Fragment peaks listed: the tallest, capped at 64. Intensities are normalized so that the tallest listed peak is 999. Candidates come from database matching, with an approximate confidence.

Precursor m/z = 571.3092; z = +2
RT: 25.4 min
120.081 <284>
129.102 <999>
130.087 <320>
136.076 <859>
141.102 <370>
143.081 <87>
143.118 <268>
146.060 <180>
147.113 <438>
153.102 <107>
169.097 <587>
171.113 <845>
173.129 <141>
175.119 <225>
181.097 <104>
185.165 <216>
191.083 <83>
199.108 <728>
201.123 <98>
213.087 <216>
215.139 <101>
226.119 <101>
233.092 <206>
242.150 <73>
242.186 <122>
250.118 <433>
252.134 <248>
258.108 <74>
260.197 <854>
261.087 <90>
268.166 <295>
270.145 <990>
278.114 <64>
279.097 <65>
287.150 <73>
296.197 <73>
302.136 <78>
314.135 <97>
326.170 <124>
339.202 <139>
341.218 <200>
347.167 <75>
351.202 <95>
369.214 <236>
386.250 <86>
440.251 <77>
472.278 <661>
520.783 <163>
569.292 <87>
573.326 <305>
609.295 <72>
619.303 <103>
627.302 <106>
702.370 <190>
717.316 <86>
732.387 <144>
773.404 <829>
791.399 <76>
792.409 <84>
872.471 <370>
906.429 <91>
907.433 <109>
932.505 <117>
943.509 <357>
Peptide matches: {"TPAVAETPDIK": "firm"}
Mods: none
Formula: C50H84N12O18
Calculated monoisotopic mass: 1140.6027 Da
Bonds covered: 9 of 10
Organism: Mus musculus
Observed mass: 1140.604 Da
Peptide ends: one end was not made by the enzyme
Residues the ladder does not order: P8-D9
What each peak is:
129.10	y1-H2O
130.09	y1-NH3
141.10	internal PA-CO
147.11	y1
169.10	internal PA
171.11	a2
181.10	b2-H2O
199.11	b2
213.09	internal PD
242.15	a3
242.19	y2-H2O
252.13	b3-H2O
260.20	y2
268.17	internal PAV
270.15	b3
302.14	internal AET
314.14	internal TPD
326.17	internal PDI
339.20	internal PAVA
341.22	a4
351.20	b4-H2O
369.21	b4
440.25	b5
472.28	y4
520.78	y10++
569.29	b6
573.33	y5
702.37	y6
773.40	y7
872.47	y8
943.51	y9

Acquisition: Sample species: Mus musculus. Recorded for this sample: material: kidney mitochondrial membranes; genotype: wild type; health: healthy; time: age 4-5 weeks. Cleavage enzyme: trypsin. MS/MS on Q Exactive HF, fragmentation by HCD.